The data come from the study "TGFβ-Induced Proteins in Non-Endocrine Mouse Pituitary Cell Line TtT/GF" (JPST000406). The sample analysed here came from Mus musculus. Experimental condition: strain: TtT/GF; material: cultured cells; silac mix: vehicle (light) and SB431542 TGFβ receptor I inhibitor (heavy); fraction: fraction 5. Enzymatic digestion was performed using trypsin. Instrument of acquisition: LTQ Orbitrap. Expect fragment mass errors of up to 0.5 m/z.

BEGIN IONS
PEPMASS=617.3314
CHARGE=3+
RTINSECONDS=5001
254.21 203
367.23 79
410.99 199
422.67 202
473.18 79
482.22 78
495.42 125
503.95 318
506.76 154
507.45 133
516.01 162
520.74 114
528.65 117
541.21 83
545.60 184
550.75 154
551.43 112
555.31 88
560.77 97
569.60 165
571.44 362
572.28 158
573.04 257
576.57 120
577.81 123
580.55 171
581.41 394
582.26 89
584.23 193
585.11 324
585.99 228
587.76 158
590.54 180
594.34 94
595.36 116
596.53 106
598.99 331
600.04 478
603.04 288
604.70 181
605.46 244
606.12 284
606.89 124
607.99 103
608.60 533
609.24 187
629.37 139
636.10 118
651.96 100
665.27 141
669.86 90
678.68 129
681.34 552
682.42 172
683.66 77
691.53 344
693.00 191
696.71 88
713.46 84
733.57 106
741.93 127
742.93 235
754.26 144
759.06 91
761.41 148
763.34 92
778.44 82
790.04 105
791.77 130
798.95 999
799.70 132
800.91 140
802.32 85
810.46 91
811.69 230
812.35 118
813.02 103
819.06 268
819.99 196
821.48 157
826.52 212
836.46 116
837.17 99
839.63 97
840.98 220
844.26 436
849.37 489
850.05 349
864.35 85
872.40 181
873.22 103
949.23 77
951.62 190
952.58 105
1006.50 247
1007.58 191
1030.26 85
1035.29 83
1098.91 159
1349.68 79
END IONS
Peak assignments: y2 254.21 | y3 367.23 | b7(2+) 410.99 | y7(2+) 422.67 | b8(2+) 503.95 | y8(2+) 516.01 | y9-18(2+) 571.44 | y9(2+) 580.55 | b9(2+) 585.11 | y5 594.34 | y6 681.34 | y6 13C 682.42 | b6 691.53 | b11(2+) 693.00 | b13(2+) 798.95 | y7 844.26 | b14(2+) 849.37 | b8 1006.50 | b8 13C 1007.58
Putative peptide: K(+6)EENLAEWYSQVITK(+6) (prob. 99%)
PTMs: a heavy SILAC label on K1 and a heavy SILAC label on K15; Formula: C71[13C]12H128N20O27; Calculated monoisotopic mass: 1848.9660 Da; Precursor error: +3.4 ppm; Intensity explained: 31%; Bond coverage: 9 of 14; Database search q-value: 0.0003; From protein: Bifunctional glutamate/proline--tRNA ligase (Eprs1, Q8CGC7); Position in protein: 1020-1034; Organism: Mus musculus